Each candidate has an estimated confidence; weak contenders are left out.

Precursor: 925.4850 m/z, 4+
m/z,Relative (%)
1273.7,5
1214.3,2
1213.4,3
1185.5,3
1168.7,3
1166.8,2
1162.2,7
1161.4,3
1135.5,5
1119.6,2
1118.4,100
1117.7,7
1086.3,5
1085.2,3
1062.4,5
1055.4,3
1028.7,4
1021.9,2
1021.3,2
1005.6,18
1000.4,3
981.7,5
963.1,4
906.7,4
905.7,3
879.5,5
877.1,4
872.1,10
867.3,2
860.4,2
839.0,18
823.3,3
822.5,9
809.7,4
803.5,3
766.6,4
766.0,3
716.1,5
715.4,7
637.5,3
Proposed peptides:
1. N(deam)TMPAGIAGADDEKASGIELIITRPLGGAQLTANFGK | tentative
2. NTMPAGIAGADDEKASGIELIITRPLGGAQLTANFGK via the M+1 peak | speculative
Annotation, assuming the first: 1273.7 y13, 822.5 y16^2+, 1005.6 y30^3+, 1118.4 y34^3+, 1028.7 b21^2+

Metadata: Organisms in this study: Bathymodiolus thermophilus and Bathymodiolus azoricus. Sample conditions: material: gill tissue. Proteins were digested with trypsin. Fragment tolerance: 0.5 m/z.